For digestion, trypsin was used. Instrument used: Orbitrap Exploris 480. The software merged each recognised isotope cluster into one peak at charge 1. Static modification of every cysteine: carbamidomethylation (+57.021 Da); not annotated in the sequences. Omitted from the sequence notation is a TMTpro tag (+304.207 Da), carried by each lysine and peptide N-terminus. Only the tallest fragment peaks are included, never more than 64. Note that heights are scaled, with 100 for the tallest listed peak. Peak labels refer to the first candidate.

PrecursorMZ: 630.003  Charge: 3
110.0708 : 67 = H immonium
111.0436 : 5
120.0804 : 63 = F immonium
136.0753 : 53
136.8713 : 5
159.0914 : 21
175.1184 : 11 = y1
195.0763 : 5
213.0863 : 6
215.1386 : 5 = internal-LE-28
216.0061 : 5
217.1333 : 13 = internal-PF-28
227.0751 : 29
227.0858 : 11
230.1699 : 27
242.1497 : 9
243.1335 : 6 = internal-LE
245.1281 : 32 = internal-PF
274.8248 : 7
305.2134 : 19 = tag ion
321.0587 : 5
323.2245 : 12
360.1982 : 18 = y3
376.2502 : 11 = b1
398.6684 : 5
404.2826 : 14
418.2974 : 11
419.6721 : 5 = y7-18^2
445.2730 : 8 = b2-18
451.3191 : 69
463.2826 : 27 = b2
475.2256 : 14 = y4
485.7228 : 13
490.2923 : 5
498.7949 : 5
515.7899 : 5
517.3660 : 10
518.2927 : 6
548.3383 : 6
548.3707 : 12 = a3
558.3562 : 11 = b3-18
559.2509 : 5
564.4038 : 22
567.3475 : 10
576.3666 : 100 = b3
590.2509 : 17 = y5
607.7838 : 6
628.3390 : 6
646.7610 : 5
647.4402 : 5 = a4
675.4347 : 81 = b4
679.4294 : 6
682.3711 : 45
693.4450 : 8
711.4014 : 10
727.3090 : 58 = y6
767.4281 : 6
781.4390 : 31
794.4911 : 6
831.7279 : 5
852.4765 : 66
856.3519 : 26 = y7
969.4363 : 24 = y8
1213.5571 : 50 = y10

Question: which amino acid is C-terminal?
Arginine, written R.

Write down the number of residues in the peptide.
A total of 14 residues.

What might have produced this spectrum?
ASLVPFLEHDDANR - 0.99

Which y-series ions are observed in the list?
y1, y3, y4, y5, y6, y7, y8 and y10.

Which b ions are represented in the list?
b1, b2, b3 and b4.